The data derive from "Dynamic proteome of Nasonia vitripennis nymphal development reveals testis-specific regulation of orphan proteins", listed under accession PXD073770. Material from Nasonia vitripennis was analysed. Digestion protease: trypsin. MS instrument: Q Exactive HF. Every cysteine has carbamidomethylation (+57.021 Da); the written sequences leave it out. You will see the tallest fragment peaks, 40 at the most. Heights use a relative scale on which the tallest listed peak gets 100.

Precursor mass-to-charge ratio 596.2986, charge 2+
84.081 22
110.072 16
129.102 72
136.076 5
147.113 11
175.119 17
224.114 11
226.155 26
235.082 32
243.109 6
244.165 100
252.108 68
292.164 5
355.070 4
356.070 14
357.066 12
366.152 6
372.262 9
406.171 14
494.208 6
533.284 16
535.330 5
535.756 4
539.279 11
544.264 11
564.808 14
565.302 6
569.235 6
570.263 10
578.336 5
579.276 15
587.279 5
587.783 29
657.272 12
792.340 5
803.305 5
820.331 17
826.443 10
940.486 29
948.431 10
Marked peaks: imm(K-17) (84.081) | imm(H) (110.072) | y1-18 (129.102) | imm(Y) (136.076) | y1 (147.113) | a2 (224.114) | y2-18 (226.155) | b2-17 (235.082) | int NQ (243.109) | y2 (244.165) | b2 (252.108) | int YK (292.164) | b3 (366.152) | y3 (372.262) | int NQY (406.171) | b4 (494.208) | y4 (535.330) | y8^2 (539.279) | int NQYY (569.235) | precursor-17^2 (587.783) | b5 (657.272) | a6 (792.340) | b6-17 (803.305) | b6 (820.331) | y6 (826.443) | y7 (940.486) | b7 (948.431)
Assignment: NHNQYYKPK
Match confidence: secure
Mods: none
Elemental formula: C54H78N16O15
Monoisotopic mass: 1190.5833 Da
Precursor mass error: -0.5 ppm
Neutral mass: 1190.583 Da
Order not shown by the fragments: none